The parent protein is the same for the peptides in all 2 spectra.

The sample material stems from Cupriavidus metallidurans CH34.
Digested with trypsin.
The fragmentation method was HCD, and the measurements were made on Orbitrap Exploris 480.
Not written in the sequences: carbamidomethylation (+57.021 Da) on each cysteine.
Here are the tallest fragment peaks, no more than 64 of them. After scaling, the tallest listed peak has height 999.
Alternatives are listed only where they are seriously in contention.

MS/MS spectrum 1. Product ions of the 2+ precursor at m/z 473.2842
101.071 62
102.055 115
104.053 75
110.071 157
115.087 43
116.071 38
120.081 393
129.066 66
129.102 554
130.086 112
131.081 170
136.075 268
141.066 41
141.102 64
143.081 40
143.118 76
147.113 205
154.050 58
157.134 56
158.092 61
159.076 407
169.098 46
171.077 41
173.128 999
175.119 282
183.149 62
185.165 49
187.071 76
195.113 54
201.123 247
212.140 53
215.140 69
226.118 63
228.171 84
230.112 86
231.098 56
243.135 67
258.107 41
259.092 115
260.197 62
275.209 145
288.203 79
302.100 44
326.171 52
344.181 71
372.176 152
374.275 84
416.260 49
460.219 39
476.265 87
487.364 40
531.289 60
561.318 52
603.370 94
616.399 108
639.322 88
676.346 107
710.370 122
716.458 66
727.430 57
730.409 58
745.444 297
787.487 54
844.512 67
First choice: TGALTELLK (confidence 99%)
Assignments:
- y1, 147.113
- y2, 260.197
- y5, 603.370
- y6, 716.458
- y7, 787.487
- y8, 844.512
- b2, 159.076
- b3, 230.112
- y1-H2O, 129.102
- y1-NH3, 130.086
- b2-H2O, 141.066
- a2, 131.081
- Imm-E, 102.055

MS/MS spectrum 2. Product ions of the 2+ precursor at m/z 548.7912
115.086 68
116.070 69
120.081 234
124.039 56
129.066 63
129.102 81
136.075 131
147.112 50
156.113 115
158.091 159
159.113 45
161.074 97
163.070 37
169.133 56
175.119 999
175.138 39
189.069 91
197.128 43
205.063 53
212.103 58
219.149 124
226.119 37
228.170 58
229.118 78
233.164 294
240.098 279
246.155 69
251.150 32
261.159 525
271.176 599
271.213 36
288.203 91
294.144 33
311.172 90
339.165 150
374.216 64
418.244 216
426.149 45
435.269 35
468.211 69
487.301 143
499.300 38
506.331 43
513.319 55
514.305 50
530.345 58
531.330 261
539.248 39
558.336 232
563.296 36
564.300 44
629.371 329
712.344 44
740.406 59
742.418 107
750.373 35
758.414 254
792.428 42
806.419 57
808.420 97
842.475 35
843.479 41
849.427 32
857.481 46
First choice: [Gln->pyro-Glu]-QQVEAALQAR (confidence 99%)
Assignments:
- y1, 175.119
- y2, 246.155
- y3, 374.216
- y4, 487.301
- y5, 558.336
- y6, 629.371
- y7, 758.414
- y8, 857.481
- b2, 240.098
- b3, 339.165
- b4, 468.211
- b5, 539.248
- y1-NH3, 158.091
- y7-H2O, 740.406
- a2, 212.103
- a3, 311.172

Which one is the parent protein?
Phenylalanine--tRNA ligase alpha subunit (pheS, Q1LP76).

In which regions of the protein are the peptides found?
TGALTELLK (36-44), QQVEAALQAR (66-75).

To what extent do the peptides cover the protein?
Coverage 6% (19/343 residues).